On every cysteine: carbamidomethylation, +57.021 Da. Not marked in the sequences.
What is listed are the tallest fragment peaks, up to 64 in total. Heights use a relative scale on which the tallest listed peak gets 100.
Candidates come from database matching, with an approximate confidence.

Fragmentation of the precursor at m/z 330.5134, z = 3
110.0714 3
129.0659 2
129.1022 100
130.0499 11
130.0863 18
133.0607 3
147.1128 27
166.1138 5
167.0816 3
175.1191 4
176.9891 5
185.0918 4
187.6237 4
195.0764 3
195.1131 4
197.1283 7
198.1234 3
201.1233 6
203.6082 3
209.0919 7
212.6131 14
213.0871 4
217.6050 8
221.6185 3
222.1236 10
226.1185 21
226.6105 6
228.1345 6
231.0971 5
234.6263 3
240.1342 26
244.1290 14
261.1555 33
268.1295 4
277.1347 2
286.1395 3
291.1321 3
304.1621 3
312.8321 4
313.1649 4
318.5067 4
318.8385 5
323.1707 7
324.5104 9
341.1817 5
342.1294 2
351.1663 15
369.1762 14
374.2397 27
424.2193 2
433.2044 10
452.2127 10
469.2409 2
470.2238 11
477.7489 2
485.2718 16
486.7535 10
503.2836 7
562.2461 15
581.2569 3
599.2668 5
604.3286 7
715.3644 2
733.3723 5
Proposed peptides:
#1 QKETELNK: confident, 99%
Elemental formula: C41H72N12O16 | Error: -0.6 ppm | Matched intensity: 56% | Backbone bonds with an ion: 6 of 7 | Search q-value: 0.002 | From protein: DNA repair protein RAD50 (RAD50, Q92878) | Precursor neutral mass: 988.518 Da | Order taken from the database: Q1-K2
Ions assigned: 129.1022 -> y_1-H2O+ | 130.0863 -> y_1-NH3+ | 147.1128 -> y_1+ | 185.0918 -> b_3-NH3++ | 187.6237 -> y_3++ | 240.1342 -> b_2-NH3+ | 244.1290 -> b_4++ | 261.1555 -> y_2+ | 324.5104 -> precursor-H2O+++ | 369.1762 -> b_3-NH3+ | 374.2397 -> y_3+ | 469.2409 -> b_4-H2O+ | 470.2238 -> b_4-NH3+ | 485.2718 -> y_4-H2O+ | 503.2836 -> y_4+ | 599.2668 -> b_5-NH3+ | 604.3286 -> y_5+ | 715.3644 -> y_6-H2O+ | 733.3723 -> y_6+

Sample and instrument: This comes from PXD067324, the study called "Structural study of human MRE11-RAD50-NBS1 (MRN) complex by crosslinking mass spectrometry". The sample derives from Homo sapiens. MRN (Expi293F) with 80 bp dsDNA, ATP and ATM crosslinked with BS3, SDS-PAGE, in-gel trypsin digestion, C18 StageTips; EASY-nLC 1200 55 cm C18 column, Orbitrap Exploris 480 DDA top10, stepped HCD; xiSEARCH crosslink search. Sample conditions: material: purified recombinant MRN complex with ATM and DNA; strain: Expi293F (expression host); treatment: BS3 crosslinking with 80 bp dsDNA, ATP and ATM; extract: in-gel trypsin digest. Enzyme used for proteolysis: trypsin. The data come from Orbitrap Exploris 480. Fragments with a clear isotope pattern were recalculated as singly charged ions.